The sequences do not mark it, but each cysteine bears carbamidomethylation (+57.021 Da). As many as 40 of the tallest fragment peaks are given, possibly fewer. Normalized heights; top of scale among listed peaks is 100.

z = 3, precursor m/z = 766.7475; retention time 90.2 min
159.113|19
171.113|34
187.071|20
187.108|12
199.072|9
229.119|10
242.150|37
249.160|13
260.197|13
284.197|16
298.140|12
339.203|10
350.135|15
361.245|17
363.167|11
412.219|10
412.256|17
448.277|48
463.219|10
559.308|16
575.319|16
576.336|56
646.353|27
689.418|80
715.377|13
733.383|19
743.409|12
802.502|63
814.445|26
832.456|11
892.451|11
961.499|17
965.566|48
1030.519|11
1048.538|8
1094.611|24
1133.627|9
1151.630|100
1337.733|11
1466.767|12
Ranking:
  AVIQYASVESVGEYLLQSTLK (confident)
Elemental formula: C104H168N24O34; Error: +2.3 ppm; Share of listed intensity explained: 92%; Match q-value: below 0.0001; Protein match: phosphatidylinositol 3-kinase (EHI_095130, C4M4S6); Protein's organism: Entamoeba histolytica; Precursor neutral mass: 2297.221 Da; Order not shown by the fragments: A1-V2, L20-K21
Matched peaks: internal-SV-CO at 159.113; b2 at 171.113; internal-GE at 187.071; internal-SV at 187.108; internal-VE at 229.119; internal-IQ at 242.150; y2 at 260.197; b3 at 284.197; internal-GEY at 350.135; y3 at 361.245; internal-QYA at 363.167; b4 at 412.256; y4 at 448.277; internal-GEYL at 463.219; y5-NH3 at 559.308; b5 at 575.319; y5 at 576.336; b6 at 646.353; y6 at 689.418; b7-H2O at 715.377; b7 at 733.383; y7 at 802.502; b8-H2O at 814.445; b8 at 832.456; b9 at 961.499; y8 at 965.566; b10-H2O at 1030.519; b10 at 1048.538; y9 at 1094.611; y10-H2O at 1133.627; y10 at 1151.630; y12 at 1337.733; y13 at 1466.767

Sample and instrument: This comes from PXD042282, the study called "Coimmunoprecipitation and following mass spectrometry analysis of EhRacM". This sample is of Entamoeba histolytica HM-1:IMSS origin. Recorded for this sample: strain: HM-1:IMSS; material: trophozoites; genotype: HA-EhRacM overexpression; treatment: DSP crosslinking; medium: BIS medium; extract: anti-HA co-immunoprecipitation eluate. Cleaved with trypsin. The instrument used was Orbitrap Fusion Lumos.